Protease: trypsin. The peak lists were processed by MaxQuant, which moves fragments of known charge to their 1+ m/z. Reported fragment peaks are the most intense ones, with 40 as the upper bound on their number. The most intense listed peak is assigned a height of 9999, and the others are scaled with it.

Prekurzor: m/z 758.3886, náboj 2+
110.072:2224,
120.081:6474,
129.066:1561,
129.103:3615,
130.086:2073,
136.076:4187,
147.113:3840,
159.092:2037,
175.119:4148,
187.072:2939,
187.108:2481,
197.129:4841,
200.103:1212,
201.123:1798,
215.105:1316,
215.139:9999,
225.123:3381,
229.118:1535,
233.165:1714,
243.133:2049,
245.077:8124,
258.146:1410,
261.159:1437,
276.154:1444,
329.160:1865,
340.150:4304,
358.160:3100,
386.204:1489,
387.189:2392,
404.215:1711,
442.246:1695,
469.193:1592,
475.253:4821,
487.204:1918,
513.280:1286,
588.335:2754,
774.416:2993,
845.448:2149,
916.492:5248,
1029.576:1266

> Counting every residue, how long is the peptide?
13 residues long.

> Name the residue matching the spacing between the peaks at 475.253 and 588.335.
Gap of 113.082 observed, consistent with residue mass 113.084 for leucine or isoleucine (L/I).

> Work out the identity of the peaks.
215.139 a2+, 245.077 int. DE, 916.492 y8+, 475.253 y4+, 340.150 b3-H2O+, 147.113 y1+, 129.103 y1-H2O+, 225.123 b2-H2O+, 358.160 b3+, 774.416 y6+, 588.335 y5+, 387.189 y3-NH3+, 845.448 y7+, 130.086 y1-NH3+, 243.133 b2+, 159.092 immonium W, 487.204 b4+, 329.160 int. AAW, 201.123 int. ID-CO, 404.215 y3+, 442.246 int. IAAW, 469.193 b4-H2O+, 229.118 int. ID, 386.204 y3-H2O+, 276.154 y2+, 258.146 y2-H2O+, 1029.576 y9+, 200.103 int. AQ

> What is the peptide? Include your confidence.
EIDEIAAWLAQEK
Probability: 99%